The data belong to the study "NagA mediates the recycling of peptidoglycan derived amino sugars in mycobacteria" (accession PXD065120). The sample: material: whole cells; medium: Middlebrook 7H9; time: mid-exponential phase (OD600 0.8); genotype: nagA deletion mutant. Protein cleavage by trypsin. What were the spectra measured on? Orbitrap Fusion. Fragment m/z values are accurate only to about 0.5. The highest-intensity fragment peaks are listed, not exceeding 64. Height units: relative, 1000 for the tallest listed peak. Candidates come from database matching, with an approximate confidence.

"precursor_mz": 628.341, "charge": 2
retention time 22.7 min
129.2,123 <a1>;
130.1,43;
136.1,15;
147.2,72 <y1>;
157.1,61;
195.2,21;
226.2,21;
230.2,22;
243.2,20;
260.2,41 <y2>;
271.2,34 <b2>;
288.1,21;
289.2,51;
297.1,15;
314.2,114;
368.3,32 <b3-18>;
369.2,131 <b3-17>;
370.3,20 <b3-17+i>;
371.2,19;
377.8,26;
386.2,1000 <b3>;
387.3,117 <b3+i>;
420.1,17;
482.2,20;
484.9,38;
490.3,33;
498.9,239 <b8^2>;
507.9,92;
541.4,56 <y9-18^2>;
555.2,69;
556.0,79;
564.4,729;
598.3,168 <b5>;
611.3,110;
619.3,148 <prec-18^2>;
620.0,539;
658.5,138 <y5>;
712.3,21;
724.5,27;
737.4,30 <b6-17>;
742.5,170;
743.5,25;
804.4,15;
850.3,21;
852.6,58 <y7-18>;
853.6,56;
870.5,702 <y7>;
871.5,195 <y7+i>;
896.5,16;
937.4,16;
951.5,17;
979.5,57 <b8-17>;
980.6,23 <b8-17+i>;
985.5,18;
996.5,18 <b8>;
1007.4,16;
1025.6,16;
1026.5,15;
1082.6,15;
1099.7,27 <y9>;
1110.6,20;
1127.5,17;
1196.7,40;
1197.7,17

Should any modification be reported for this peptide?
No reportable modification.

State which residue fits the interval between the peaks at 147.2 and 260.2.
Observed 113.0, residue mass 113.1, matched to leucine or isoleucine (L/I).

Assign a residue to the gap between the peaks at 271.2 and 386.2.
The spacing comes out at 115.0. That corresponds to aspartate (D), residue mass 115.0.

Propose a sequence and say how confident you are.
RNDPDRLEIK
Certainty: 0.99

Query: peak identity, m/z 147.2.
mz=147.2; ion=y1; description=the last residue (K), charge 1+

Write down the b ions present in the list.
b2, b3, b5 and b8.